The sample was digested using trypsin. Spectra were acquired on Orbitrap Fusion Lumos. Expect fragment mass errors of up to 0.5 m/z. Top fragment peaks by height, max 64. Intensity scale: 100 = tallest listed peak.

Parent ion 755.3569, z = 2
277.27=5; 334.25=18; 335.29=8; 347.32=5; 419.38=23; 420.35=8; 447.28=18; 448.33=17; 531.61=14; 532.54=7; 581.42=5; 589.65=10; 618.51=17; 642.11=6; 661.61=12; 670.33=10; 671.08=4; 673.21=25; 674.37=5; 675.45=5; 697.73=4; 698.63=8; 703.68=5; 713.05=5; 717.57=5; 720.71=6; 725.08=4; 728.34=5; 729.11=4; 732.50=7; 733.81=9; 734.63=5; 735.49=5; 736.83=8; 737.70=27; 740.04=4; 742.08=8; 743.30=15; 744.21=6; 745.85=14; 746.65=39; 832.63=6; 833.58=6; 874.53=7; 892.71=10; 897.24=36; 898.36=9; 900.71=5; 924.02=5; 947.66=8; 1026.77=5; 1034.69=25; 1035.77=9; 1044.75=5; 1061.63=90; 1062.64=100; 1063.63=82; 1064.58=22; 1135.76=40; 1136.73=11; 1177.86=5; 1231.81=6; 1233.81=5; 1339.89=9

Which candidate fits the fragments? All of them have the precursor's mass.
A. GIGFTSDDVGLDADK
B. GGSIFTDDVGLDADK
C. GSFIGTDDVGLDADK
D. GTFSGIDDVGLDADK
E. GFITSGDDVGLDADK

A. Count of matched b and y ions: 13 for A, 9 for B, 8 for C, 8 for D and 9 for E.

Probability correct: 99%
Ions assigned:
y6	618.51
y7	717.57
y8	832.63
y9	947.66
y10	1034.69
y11	1135.76
y12++	642.11
y13	1339.89
b9	892.71
b11	1062.64
b12	1177.86
b9-H2O	874.53
b11-H2O	1044.75
a4	347.32
parent-H2O++	746.65
y10 isotope	1035.77
b11 isotope	1063.63
y11 isotope	1136.73